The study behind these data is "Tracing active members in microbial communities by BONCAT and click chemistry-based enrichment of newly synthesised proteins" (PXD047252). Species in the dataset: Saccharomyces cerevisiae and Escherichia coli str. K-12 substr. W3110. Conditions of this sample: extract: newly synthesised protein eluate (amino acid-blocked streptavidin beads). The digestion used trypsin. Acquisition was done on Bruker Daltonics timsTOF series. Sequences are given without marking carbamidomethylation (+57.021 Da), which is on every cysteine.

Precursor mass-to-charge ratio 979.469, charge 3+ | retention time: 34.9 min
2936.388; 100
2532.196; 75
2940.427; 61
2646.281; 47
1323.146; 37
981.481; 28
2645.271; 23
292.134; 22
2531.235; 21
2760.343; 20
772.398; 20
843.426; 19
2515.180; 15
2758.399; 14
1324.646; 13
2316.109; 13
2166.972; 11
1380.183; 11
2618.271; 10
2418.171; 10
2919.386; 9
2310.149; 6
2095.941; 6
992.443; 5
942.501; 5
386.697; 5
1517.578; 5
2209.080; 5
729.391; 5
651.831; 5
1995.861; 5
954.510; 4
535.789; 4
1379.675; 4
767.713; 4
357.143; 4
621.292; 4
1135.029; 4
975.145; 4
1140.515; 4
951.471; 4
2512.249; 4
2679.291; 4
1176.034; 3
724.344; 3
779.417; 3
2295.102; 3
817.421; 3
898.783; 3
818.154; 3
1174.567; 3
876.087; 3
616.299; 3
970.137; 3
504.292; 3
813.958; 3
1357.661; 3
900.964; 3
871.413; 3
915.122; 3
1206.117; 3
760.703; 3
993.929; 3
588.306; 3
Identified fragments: y2 (292.134), y5 (621.292), b6 (729.391), b14(2+) (843.426), b25(2+) (1323.146), b26(2+) (1379.675), b26(2+)+i (1380.183), b22 (2316.109), b24-17 (2515.180), b24 (2532.196), b25 (2645.271), b25+i (2646.281), b26 (2758.399), precursor (2936.388)
Likeliest peptide: WIKSVDPSRPVQYEGGGADTTATDIIC
Estimated confidence: uncertain
Measured neutral mass: 2935.385 Da